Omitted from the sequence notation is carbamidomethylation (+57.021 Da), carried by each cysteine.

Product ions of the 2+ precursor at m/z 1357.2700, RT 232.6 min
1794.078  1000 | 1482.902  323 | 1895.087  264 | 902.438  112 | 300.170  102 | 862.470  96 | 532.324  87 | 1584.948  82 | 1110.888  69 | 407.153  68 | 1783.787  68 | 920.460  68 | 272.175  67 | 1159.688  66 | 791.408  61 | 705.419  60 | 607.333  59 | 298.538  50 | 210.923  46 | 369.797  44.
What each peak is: y4 = 532.324 | y8 = 862.470 | y11 +LAL = 1159.688 | y14 +PIL = 1482.902 | y17 +PIT = 1794.078 | b2 +WL = 300.170 | b7 = 920.460 | b7-18 = 902.438 | a2 = 272.175 | internal YDQ = 407.153
First choice: WLYDQLTPITPILLALSAATPIFR
Match probability: 90%
Not ruled out: none close
Calculated monoisotopic mass: 2712.5255 Da
Precursor mass error: -0.0 ppm
Share of listed intensity explained: 71%
Bonds covered: 6 of 23
From protein: Glutamate--cysteine ligase (gcs-1, Q20117)

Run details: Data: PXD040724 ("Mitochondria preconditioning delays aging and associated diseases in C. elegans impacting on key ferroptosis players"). Organism(s): Caenorhabditis elegans. Sample conditions: material: whole worms; extract: tryptic digest of worm lysate. For digestion, trypsin was used. The data come from Q Exactive.